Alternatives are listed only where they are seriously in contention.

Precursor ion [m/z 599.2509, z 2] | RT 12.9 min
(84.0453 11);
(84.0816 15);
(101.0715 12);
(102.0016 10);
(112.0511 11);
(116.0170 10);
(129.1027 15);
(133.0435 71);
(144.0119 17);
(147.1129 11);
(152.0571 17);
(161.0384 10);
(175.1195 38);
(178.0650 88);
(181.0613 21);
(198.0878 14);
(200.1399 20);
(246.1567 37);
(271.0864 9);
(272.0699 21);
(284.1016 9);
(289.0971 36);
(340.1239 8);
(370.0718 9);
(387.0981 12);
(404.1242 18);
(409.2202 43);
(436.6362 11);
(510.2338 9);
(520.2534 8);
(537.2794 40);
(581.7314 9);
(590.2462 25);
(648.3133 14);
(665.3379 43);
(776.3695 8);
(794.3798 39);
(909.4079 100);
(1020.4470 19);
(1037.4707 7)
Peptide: C[+57.0215]QDEQQYAR
Confidence: very strong
Formula: C47H72N16O19S
From protein: Fermitin family homolog 3 (FERMT3, Q86UX7)
Protein positions: 439-447
Measured neutral mass: 1196.487 Da
Stretches of unproven order: none
Ion assignments:
(84.0453 11) "imm E-H2O";
(84.0816 15) "?";
(101.0715 12) "imm Q";
(102.0016 10) "?";
(112.0511 11) "?";
(116.0170 10) "?";
(129.1027 15) "?";
(133.0435 71) "a1";
(144.0119 17) "?";
(147.1129 11) "?";
(152.0571 17) "?";
(161.0384 10) "?";
(175.1195 38) "y1";
(178.0650 88) "?";
(181.0613 21) "?";
(198.0878 14) "?";
(200.1399 20) "?";
(246.1567 37) "y2";
(271.0864 9) "b2-H2O";
(272.0699 21) "b2-NH3";
(284.1016 9) "?";
(289.0971 36) "b2";
(340.1239 8) "?";
(370.0718 9) "?";
(387.0981 12) "b3-NH3";
(404.1242 18) "b3";
(409.2202 43) "y3";
(436.6362 11) "?";
(510.2338 9) "y8-H2O^2";
(520.2534 8) "y4-NH3";
(537.2794 40) "y4";
(581.7314 9) "?";
(590.2462 25) "precursor-H2O^2";
(648.3133 14) "y5-NH3";
(665.3379 43) "y5";
(776.3695 8) "y6-H2O";
(794.3798 39) "y6";
(909.4079 100) "y7";
(1020.4470 19) "y8-NH3";
(1037.4707 7) "y8"

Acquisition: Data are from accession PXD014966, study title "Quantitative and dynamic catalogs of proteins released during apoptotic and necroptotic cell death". Taxonomy: Homo sapiens. Proteins were cut into peptides with trypsin. Fragmentation type: HCD.